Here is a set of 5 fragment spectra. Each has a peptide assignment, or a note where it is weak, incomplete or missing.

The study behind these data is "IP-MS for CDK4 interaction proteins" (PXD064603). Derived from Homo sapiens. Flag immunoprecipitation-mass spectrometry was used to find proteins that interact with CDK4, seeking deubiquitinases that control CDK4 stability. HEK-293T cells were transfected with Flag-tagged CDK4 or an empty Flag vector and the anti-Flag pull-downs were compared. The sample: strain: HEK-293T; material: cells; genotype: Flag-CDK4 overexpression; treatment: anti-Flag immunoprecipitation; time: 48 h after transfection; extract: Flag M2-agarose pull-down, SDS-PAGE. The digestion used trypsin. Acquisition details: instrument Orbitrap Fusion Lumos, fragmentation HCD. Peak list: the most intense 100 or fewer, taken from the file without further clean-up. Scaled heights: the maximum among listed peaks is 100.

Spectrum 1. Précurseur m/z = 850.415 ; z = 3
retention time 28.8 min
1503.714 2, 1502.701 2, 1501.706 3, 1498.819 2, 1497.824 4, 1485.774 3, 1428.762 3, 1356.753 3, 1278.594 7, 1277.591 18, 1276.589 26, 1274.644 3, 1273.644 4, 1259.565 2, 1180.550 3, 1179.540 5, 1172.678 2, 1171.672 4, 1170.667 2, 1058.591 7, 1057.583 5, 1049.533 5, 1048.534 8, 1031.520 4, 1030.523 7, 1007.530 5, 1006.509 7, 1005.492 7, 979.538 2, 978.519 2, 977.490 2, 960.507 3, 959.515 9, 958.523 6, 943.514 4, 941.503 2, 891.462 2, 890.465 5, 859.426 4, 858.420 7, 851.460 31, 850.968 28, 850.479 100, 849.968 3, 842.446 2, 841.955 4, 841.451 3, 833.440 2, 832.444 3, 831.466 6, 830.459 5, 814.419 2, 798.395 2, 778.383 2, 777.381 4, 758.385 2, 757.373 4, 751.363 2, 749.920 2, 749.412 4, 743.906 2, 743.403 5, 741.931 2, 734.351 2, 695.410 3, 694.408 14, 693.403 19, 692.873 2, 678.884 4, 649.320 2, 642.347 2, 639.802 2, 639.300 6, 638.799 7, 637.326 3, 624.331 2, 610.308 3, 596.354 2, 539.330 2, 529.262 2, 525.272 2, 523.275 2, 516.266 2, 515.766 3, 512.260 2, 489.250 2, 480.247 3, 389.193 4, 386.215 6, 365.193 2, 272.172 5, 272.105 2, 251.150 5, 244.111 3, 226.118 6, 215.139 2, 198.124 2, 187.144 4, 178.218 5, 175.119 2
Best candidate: LHNFHQLSAPQPC(pam)FTFSHPNR
Assignment confidence: likely
Peak labels: 175.119 y1, 386.215 y3, 523.275 y4, 610.308 y5, 757.373 y6, 858.420 y7, 1005.492 y8, 1179.540 y9, 1276.589 y10, 638.799 y10^2, 1501.706 y12, 751.363 y12^2, 251.150 b2, 365.193 b3, 512.260 b4, 649.320 b5, 777.381 b6, 389.193 b6^2, 890.465 b7, 977.490 b8, 489.250 b8^2, 1048.534 b9, 1273.644 b11, 637.326 b11^2, 1259.565 y10-NH3, 480.247 b8-H2O^2, 1030.523 b9-H2O, 515.766 b9-H2O^2, 198.124 int. PQ-CO, 226.118 int. PQ, 244.111 int. PC(pam)-CO, 272.105 int. PC(pam), 516.266 b9-H2O^2 isotope, 639.300 y10^2 isotope, 639.802 y10^2 2nd isotope, 778.383 b6 isotope, 859.426 y7 isotope, 891.462 b7 isotope, 1031.520 b9-H2O isotope, 1049.533 b9 isotope, 1180.550 y9 isotope, 1274.644 b11 isotope, 1277.591 y10 isotope, 1278.594 y10 2nd isotope, 1502.701 y12 isotope, 1503.714 y12 2nd isotope

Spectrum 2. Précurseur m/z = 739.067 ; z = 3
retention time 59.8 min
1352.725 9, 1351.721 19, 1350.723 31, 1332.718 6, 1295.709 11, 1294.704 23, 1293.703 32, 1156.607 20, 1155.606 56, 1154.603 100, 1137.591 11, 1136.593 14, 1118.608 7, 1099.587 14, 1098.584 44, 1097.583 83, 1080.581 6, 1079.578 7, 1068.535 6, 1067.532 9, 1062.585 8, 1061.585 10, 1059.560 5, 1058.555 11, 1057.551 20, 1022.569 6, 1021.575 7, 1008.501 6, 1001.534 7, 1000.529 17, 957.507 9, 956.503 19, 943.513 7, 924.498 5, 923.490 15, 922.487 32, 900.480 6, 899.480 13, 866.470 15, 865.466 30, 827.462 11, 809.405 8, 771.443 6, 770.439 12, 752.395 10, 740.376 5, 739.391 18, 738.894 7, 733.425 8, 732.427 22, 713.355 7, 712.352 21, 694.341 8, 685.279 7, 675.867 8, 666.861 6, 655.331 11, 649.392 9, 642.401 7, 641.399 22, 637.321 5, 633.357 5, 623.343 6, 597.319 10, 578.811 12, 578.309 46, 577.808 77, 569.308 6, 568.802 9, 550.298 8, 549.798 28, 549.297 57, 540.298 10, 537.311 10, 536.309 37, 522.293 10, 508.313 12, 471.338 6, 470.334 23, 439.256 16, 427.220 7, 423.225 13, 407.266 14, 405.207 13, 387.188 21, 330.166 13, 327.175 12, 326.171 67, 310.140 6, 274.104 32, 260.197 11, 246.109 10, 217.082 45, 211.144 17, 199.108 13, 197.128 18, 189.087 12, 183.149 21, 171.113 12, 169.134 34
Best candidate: SELPLD(cam)PLPVPTEEGNPLLK
Assignment confidence: possible
Other possibilities: SELPLDPLPVPTE(cam)EGNPLLK (unlikely)
These differ only in where the modification sits.
Peak labels (top candidate): 260.197 y2, 470.334 y4, 641.399 y6, 770.439 y7, 899.480 y8, 1000.529 y9, 1097.583 y10, 549.297 y10^2, 1293.703 y12, 943.513 y17^2, 217.082 b2, 330.166 b3, 427.220 b4, 540.298 b5, 712.352 b6, 809.405 b7, 922.487 b8, 1118.608 b10, 1079.578 y10-H2O, 522.293 b5-H2O, 694.341 b6-H2O, 189.087 a2, 407.266 int. PLPV, 471.338 y4 isotope, 549.798 y10^2 isotope, 550.298 y10^2 2nd isotope, 642.401 y6 isotope, 713.355 b6 isotope, 771.443 y7 isotope, 900.480 y8 isotope, 923.490 b8 isotope, 924.498 b8 2nd isotope, 1001.534 y9 isotope, 1080.581 y10-H2O isotope, 1098.584 y10 isotope, 1099.587 y10 2nd isotope, 1294.704 y12 isotope, 1295.709 y12 2nd isotope

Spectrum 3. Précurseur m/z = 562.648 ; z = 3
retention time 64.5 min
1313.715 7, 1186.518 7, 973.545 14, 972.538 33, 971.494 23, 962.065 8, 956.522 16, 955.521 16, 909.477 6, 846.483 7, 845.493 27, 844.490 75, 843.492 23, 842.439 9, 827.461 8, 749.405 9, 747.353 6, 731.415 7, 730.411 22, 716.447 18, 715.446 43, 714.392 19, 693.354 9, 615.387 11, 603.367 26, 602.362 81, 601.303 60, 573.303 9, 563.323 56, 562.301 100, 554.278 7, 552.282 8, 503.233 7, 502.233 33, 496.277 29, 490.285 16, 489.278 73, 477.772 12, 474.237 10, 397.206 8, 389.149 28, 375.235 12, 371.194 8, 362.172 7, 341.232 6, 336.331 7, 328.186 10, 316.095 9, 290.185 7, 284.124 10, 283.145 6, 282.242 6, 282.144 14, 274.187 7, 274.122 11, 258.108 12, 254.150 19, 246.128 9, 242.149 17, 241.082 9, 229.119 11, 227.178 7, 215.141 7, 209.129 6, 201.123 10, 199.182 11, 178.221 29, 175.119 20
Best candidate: C(pam)VDLVIQELINTVR
Assignment confidence: likely
Peak labels: 175.119 y1, 274.187 y2, 375.235 y3, 489.278 y4, 602.362 y5, 715.446 y6, 844.490 y7, 972.538 y8, 274.122 b2, 389.149 b3, 502.233 b4, 601.303 b5, 714.392 b6, 842.439 b7, 971.494 b8, 827.461 y7-NH3, 955.521 y8-NH3, 477.772 y8-H2O^2, 246.128 a2, 474.237 a4, 573.303 a5, 199.182 int. LI-CO, 201.123 int. TV, 227.178 int. LI, 229.119 int. DL, 242.149 int. IQ, 258.108 int. QE, 328.186 int. VDL, 371.194 int. IQE, 490.285 y4 isotope, 503.233 b4 isotope, 603.367 y5 isotope, 716.447 y6 isotope, 845.493 y7 isotope, 956.522 y8-NH3 isotope, 973.545 y8 isotope

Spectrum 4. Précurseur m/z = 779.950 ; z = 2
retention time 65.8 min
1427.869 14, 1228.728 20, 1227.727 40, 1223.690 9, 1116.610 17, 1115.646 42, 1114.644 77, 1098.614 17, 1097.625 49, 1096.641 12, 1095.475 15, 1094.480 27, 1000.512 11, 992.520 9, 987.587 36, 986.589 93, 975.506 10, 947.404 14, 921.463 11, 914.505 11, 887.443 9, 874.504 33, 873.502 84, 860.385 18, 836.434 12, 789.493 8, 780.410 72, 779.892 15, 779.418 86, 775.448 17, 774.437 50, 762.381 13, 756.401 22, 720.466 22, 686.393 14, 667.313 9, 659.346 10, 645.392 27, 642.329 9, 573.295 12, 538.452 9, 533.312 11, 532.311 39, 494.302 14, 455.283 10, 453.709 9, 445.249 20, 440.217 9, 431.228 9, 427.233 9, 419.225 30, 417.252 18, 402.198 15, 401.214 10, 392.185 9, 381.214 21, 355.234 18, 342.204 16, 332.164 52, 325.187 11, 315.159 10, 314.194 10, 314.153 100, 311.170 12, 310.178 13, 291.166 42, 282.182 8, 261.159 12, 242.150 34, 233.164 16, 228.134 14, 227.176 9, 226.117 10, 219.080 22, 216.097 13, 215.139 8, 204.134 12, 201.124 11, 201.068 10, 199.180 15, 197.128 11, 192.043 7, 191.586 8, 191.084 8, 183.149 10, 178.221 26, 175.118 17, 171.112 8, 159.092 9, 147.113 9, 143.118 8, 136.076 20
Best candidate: no peptide assigned

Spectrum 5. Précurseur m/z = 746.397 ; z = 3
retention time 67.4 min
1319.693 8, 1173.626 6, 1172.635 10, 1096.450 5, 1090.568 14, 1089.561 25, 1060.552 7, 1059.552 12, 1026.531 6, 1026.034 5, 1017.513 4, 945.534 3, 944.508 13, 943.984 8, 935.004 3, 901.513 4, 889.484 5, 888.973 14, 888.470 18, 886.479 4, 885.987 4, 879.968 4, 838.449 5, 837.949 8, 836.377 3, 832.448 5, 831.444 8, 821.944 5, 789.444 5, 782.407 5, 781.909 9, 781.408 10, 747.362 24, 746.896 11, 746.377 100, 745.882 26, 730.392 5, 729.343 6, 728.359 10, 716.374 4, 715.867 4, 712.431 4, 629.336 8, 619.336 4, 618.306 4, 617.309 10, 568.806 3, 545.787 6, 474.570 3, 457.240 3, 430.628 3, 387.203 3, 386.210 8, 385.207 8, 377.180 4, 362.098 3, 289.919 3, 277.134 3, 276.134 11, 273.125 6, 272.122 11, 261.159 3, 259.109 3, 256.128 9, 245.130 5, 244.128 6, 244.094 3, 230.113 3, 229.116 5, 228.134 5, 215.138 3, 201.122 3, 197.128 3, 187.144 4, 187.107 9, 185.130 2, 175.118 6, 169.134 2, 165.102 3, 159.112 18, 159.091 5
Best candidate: SVFQTINQFLDLTLFTH(cam)R
Assignment confidence: likely
Peak labels: 175.118 y1, 617.309 y4, 730.392 y5, 831.444 y6, 1059.552 y8, 1172.635 y9, 1319.693 y10, 781.408 y12^2, 837.949 y13^2, 888.470 y14^2, 1026.034 y16^2, 187.107 b2, 715.867 y11-NH3^2, 943.984 y15-NH3^2, 1017.513 y16-NH3^2, 159.112 a2, 377.180 int. FQT, 457.240 int. QTIN, 716.374 y11-NH3^2 isotope, 781.909 y12^2 isotope, 782.407 y12^2 2nd isotope, 832.448 y6 isotope, 838.449 y13^2 isotope, 888.973 y14^2 isotope, 1026.531 y16^2 isotope, 1060.552 y8 isotope